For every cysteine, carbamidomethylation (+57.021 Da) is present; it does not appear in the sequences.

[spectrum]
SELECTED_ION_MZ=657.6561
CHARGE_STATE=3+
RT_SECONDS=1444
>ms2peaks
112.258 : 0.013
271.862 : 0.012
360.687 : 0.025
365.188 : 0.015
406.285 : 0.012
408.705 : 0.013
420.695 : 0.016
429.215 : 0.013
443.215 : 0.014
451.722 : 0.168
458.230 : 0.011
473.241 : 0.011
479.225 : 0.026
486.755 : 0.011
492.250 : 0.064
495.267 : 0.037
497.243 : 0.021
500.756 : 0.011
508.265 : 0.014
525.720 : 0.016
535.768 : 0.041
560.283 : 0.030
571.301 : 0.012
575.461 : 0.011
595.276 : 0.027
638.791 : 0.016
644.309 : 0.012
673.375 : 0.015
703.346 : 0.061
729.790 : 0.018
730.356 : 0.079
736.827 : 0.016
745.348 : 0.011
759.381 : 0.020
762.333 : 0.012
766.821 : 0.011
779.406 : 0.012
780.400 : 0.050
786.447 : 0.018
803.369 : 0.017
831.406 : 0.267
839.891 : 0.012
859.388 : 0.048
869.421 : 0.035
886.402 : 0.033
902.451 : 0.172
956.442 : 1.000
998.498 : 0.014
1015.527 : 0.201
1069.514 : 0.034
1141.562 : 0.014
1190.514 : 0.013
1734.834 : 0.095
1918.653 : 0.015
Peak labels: 730.36 (y6), 859.39 (y7), 956.44 (y8), 1069.51 (y9), 1734.83 (y16), 492.25 (b5), 703.35 (b7), 831.41 (b8), 902.45 (b9), 451.72 (b9++), 1015.53 (b10), 508.27 (b10++), 479.23 (y4-NH3), 571.30 (b6-H2O), 443.22 (b9-NH3++), 998.50 (b10-NH3), 595.28 (internal PASPNQ)
Proposed sequence: VHPASPNQALPESFASYR
Estimated probability: 90%
Mods: none; Chemical formula: C88H131N25O27; Monoisotopic mass: 1969.9646 Da; Matched intensity: 78%; Cleavages seen: 8 of 17; Neutral mass: 1969.946 Da; Order taken from the database: V1-H2, P3-S5, P6-N7, S13-R18

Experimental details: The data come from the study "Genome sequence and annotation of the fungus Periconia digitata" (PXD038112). In terms of species, the sample is from Periconia digitata. Experimental condition: strain: Y3 (CNCM I-4278); material: mycelium. Peptides were produced with trypsin as the protease. For these measurements the instrument was timsTOF Pro.